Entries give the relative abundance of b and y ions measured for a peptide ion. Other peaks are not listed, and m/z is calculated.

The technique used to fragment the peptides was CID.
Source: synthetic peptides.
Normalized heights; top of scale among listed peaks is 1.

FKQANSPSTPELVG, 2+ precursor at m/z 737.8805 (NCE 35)
<pre>
1327.69:0.03 = y13
1300.65:0.07 = b12
1199.59:0.12 = y12
1187.57:0.08 = b11
1071.53:0.04 = y11
1058.53:0.01 = b10
1000.49:0.06 = y10
961.47:0.53 = b9
886.45:0.19 = y9
860.43:0.07 = b8
799.42:0.38 = y8
773.39:0.04 = b7
702.37:0.11 = y7
700.36:1.00 = b13++
676.34:0.49 = b6
664.35:0.08 = y13++
650.83:0.22 = b12++
615.33:0.11 = y6
594.29:0.06 = b11++
589.31:0.12 = b5
529.77:0.04 = b10++
514.29:0.39 = y5
475.27:0.06 = b4
404.23:0.03 = b3
288.19:0.03 = y3
276.17:0.07 = b2
</pre>

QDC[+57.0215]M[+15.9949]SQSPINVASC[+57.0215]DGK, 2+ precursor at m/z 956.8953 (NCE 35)
<pre>
1709.66:0.07 = b15
1434.60:0.03 = b13
1362.63:0.15 = y13
1347.57:0.11 = b12
1276.53:0.19 = b11
1275.60:0.08 = y12
1177.46:0.05 = b10
1147.54:0.84 = y11
1063.42:0.15 = b9
1060.51:1.00 = y10
892.87:0.01 = y16++
853.28:0.11 = b7
850.37:0.71 = y8
835.35:0.18 = y15++
766.25:0.12 = b6
755.34:0.04 = y14++
736.33:0.22 = y7
638.19:0.26 = b5
637.26:0.79 = y6
574.27:0.03 = y11++
566.22:0.49 = y5
551.16:0.03 = b4
479.19:0.11 = y4
425.69:0.03 = y8++
404.12:0.01 = b3
319.16:0.04 = y3
</pre>

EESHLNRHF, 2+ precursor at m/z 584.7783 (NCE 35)
<pre>
1003.47:0.01 = b8
910.46:0.03 = y7
866.41:0.11 = b7
823.43:0.04 = y6
710.31:0.03 = b6
686.37:0.22 = y5
596.27:0.06 = b5
573.29:0.24 = y4
520.26:0.20 = y8++
502.24:1.00 = b8++
483.18:0.05 = b4
459.25:0.08 = y3
455.74:0.69 = y7++
433.71:0.04 = b7++
412.22:0.17 = y6++
303.15:0.09 = y2
</pre>

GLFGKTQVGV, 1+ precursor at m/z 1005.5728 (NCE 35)
<pre>
888.49:0.18 = b9
835.47:0.11 = y8
831.47:1.00 = b8
732.40:0.20 = b7
688.40:0.08 = y7
631.38:0.03 = y6
604.35:0.13 = b6
503.28:0.10 = y5
375.20:0.03 = b4
</pre>

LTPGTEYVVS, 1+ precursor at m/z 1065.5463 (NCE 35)
<pre>
960.50:0.68 = b9
861.44:0.41 = b8
851.41:1.00 = y8
762.37:0.07 = b7
599.30:0.02 = b6
</pre>

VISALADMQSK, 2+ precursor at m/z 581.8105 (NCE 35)
<pre>
1016.51:0.06 = b10
950.46:1.00 = y9
929.48:0.10 = b9
863.43:0.11 = y8
801.42:0.05 = b8
792.39:0.29 = y7
679.31:0.65 = y6
670.38:0.07 = b7
608.27:0.33 = y5
555.35:0.19 = b6
532.28:0.04 = y10++
493.24:0.10 = y4
484.31:0.25 = b5
475.73:0.08 = y9++
396.70:0.02 = y7++
371.23:0.12 = b4
362.20:0.06 = y3
304.64:0.01 = y5++
300.19:0.05 = b3
234.14:0.06 = y2
213.16:0.16 = b2
</pre>

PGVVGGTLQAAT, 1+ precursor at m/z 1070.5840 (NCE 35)
<pre>
951.53:1.00 = b11
916.51:0.11 = y10
880.49:0.60 = b10
817.44:0.07 = y9
809.45:0.44 = b9
718.37:0.07 = y8
681.39:0.18 = b8
661.35:0.02 = y7
568.31:0.04 = b7
467.26:0.03 = b6
410.24:0.03 = b5
353.22:0.03 = b4
</pre>

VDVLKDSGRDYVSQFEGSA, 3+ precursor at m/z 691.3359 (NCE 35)
<pre>
991.98:0.30 = b18++
987.44:0.01 = y9
948.46:0.54 = b17++
929.45:0.09 = y17++
919.95:1.00 = b16++
879.92:0.04 = y16++
855.43:0.45 = b15++
824.38:0.03 = y8
823.38:0.04 = y15++
814.43:0.02 = b8
781.89:0.37 = b14++
759.33:0.02 = y14++
757.41:0.02 = b7
725.31:0.12 = y7
717.86:0.09 = b13++
674.35:0.23 = b12++
670.38:0.11 = b6
658.30:0.03 = y12++
638.28:0.06 = y6
629.79:0.02 = y11++
624.81:0.08 = b11++
543.28:0.03 = b10++
510.22:0.06 = y5
485.77:0.02 = b9++
427.26:0.02 = b4
363.15:0.04 = y4
314.17:0.02 = b3
234.11:0.02 = y3
</pre>

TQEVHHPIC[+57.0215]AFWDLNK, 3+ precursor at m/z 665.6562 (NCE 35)
<pre>
1400.68:0.02 = y11
1263.62:0.14 = y10
1166.57:0.02 = y9
1102.51:0.01 = b9
1053.48:0.28 = y8
947.46:0.01 = y15++
942.48:0.05 = b8
924.93:0.13 = b15++
893.45:0.12 = y7
883.43:1.00 = y14++
867.91:0.13 = b14++
829.40:0.01 = b7
822.41:0.21 = y6
818.91:0.26 = y13++
811.36:0.43 = b13++
769.37:0.24 = y12++
753.85:0.05 = b12++
732.34:0.24 = b6
700.84:0.16 = y11++
675.35:0.11 = y5
632.31:0.35 = y10++
595.28:0.09 = b5
587.28:0.14 = b10++
583.79:0.03 = y9++
551.76:0.21 = b9++
527.24:0.05 = y8++
489.27:0.07 = y4
471.74:0.12 = b8++
458.22:0.31 = b4
447.23:0.03 = y7++
415.20:0.02 = b7++
411.71:0.01 = y6++
374.24:0.17 = y3
366.67:0.03 = b6++
359.16:0.07 = b3
338.18:0.01 = y5++
261.16:0.04 = y2
230.11:0.12 = b2
</pre>